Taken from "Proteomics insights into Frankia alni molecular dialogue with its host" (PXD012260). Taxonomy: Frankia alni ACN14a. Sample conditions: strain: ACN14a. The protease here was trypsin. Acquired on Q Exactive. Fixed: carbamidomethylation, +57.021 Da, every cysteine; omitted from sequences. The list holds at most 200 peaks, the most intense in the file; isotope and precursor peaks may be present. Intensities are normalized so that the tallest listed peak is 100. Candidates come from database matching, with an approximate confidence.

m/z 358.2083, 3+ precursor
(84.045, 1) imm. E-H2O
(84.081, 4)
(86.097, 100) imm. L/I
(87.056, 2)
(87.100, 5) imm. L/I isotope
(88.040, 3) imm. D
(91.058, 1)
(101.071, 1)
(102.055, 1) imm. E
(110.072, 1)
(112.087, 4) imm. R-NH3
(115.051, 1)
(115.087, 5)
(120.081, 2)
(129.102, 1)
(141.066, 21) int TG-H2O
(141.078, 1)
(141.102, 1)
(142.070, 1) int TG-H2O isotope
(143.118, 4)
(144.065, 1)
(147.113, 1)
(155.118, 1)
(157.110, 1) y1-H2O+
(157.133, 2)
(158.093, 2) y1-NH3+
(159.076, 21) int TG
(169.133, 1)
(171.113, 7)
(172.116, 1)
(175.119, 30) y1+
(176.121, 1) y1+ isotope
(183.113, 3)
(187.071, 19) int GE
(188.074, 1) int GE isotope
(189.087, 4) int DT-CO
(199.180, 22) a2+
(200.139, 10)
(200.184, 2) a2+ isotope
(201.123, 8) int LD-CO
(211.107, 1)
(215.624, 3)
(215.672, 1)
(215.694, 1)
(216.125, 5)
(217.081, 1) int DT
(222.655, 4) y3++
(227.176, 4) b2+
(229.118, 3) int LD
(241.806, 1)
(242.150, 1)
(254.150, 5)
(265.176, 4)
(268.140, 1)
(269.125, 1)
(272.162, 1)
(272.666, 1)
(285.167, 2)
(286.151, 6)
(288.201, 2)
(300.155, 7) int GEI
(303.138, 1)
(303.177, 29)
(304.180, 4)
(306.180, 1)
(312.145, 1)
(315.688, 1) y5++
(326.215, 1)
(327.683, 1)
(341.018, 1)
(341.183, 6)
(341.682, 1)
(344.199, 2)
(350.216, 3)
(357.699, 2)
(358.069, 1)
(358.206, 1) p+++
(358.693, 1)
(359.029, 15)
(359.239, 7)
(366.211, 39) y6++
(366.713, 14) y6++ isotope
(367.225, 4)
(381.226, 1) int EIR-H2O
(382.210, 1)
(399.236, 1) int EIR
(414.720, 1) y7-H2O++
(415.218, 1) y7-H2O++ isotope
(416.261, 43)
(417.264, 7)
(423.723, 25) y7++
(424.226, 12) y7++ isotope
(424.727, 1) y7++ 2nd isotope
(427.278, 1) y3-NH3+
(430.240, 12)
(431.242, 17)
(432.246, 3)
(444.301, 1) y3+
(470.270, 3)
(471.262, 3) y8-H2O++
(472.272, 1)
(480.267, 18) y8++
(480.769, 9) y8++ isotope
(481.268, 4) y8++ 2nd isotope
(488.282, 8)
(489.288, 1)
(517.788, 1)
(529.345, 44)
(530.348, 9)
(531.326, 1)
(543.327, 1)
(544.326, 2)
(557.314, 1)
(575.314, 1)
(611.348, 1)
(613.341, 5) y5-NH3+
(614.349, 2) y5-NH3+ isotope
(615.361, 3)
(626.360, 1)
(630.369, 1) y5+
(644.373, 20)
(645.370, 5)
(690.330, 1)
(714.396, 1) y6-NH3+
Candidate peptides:
1. LLDTGEIRR (confidence 99%)
PTMs: none
Monoisotopic mass: 1071.6037 Da
Precursor error: -0.5 ppm
Intensity explained: 53%
Bond coverage: 6 of 8
Protein's organism: Frankia alni
Precursor neutral mass: 1071.603 Da
Stretches of unproven order: G5-E6, I7-R8